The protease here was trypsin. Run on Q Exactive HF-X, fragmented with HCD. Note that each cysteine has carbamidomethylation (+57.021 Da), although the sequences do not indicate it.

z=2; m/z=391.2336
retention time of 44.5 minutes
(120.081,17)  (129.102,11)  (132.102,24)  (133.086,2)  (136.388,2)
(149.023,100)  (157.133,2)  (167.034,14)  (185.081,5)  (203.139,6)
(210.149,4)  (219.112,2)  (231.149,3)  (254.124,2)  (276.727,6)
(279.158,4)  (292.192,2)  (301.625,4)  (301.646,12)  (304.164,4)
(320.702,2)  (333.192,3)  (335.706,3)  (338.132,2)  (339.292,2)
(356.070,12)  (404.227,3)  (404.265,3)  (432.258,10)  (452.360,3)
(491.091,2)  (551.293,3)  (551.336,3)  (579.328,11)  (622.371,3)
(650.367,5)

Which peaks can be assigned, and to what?
132.102: y1 | 120.081: imm F | 579.328: b5 | 432.258: b4 | 203.139: y2 | 650.367: b6 | 304.164: int(GFV) | 551.336: a5 | 404.265: a4 | 333.192: b3 | 622.371: a6

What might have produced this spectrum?
KGFVFAL - 95%